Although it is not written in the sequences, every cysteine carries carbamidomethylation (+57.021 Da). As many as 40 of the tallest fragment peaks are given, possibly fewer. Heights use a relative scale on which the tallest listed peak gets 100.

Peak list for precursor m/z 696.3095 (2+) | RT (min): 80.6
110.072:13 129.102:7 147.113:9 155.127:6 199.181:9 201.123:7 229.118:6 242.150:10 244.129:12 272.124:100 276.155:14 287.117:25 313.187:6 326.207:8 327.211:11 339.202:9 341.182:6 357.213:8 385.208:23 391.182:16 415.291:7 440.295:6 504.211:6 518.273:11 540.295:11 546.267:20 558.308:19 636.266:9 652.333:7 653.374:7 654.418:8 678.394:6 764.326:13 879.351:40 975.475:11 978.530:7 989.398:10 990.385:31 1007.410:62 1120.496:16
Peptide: (carb)-DLIQDQNMDEK
Certainty: 99%
Mods: carbamylation on the N-terminus
Species: Homo sapiens
Residues whose order the peaks leave open: D1-L2, N7-M8
Interpreted peaks:
129.102  y1-H2O
147.113  y1
242.150  internal IQ
244.129  a2
272.124  b2
276.155  y2
357.213  a3
385.208  b3
391.182  y3
504.211  y8 2+
636.266  y5
764.326  y6
879.351  y7
989.398  y8-H2O
990.385  y8-NH3
1007.410  y8
1120.496  y9

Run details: Biological source: Homo sapiens. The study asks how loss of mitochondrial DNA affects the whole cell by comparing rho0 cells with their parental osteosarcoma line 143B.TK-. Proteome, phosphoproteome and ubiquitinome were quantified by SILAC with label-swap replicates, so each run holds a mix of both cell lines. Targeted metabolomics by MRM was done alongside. Sample details: material: cells; strain: 143B.TK- and its rho0 derivative (mixed); method: SILAC labelling, Q Exactive; silac mix: rho0 cells versus parental 143B.TK- cells. Digested with trypsin. Note that fragmentation was by HCD.